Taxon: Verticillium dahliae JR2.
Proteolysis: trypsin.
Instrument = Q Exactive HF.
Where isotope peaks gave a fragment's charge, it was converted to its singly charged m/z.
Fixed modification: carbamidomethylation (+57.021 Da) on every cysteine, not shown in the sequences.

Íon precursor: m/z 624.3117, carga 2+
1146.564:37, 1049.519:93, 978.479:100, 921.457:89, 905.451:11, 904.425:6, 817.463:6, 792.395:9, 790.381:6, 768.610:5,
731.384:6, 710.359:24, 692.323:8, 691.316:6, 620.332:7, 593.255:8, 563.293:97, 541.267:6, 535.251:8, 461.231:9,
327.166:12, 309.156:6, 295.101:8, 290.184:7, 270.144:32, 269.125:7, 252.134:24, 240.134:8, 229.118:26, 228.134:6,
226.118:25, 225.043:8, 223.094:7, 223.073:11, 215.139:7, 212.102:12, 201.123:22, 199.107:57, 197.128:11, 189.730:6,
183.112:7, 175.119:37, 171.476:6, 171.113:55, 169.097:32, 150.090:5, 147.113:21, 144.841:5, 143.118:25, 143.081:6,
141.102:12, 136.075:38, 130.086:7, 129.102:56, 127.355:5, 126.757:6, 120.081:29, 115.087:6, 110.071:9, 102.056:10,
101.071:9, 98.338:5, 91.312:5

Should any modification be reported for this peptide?
No modifications to list.

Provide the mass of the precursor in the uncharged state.
The expression (m/z − 1.00728) × 2 evaluates to 1246.609 Da.

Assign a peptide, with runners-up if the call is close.
TPAGPNFPAGYR [very high, 99%]

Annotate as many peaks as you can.
- 120.081: imm(F)
- 136.075: imm(Y)
- 141.102: PA-CO internal
- 169.097: PA internal
- 171.113: a2
- 175.119: y1
- 199.107: b2
- 212.102: PN internal
- 226.118: PAG internal
- 252.134: b3-H2O
- 269.125: GPN internal
- 270.144: b3
- 309.156: b4-H2O
- 327.166: b4
- 461.231: y8^2
- 563.293: y5
- 710.359: y6
- 904.425: y8-NH3
- 921.457: y8
- 978.479: y9
- 1049.519: y10
- 1146.564: y11

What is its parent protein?
FK506-binding protein (BJF96_g8497, A0AA44WCD8), residues 19 to 30; it is shared, with other genes numbering 1.

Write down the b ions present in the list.
b2, b3 and b4.

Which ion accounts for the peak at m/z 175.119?
Assignment for m/z 175.119: y1, i.e. the last residue (R), charge 1+.